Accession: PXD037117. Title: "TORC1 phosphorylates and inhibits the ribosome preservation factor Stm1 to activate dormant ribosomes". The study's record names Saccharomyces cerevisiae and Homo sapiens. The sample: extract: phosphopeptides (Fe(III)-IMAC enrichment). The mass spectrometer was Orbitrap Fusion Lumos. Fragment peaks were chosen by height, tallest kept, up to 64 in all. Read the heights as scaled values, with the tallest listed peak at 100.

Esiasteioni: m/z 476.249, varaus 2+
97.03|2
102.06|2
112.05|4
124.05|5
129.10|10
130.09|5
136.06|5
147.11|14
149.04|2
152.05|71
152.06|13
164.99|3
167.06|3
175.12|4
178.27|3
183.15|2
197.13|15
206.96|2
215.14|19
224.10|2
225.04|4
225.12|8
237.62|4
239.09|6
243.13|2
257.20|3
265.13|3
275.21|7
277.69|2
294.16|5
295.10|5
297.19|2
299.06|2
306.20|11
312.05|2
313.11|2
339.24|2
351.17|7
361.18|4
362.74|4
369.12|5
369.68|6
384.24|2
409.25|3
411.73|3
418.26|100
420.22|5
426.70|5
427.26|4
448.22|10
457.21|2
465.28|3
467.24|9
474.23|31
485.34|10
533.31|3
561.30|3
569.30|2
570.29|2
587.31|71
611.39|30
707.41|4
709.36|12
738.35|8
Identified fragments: 147.11 = y1+; 275.21 = y2+; 485.34 = y4+; 709.36 = y6+; 411.73 = y7++; 243.13 = b2+; 129.10 = y1-H2O+; 130.09 = y1-NH3+; 257.20 = y2-H2O+; 277.69 = y5-H3PO4++; 611.39 = y6-H3PO4+; 306.20 = y6-H3PO4++; 362.74 = y7-H3PO4++; 225.12 = b2-H2O+; 707.41 = b7-H3PO4+; 102.06 = a1+; 215.14 = a2+; 427.26 = parent-H3PO4++; 467.24 = parent-H2O++; 339.24 = int. PLK
Interpretation: ELGS(+79.97)PLKK 99%
Modifications: phosphorylation on S4 | Chemical formula: C39H71N10O15P | Calculated mass: 950.4838 Da | Explained intensity: 27% | Bonds covered: 5 of 7 | Neutral mass: 950.483 Da | Order not shown by the fragments: G3-S4, P5-L6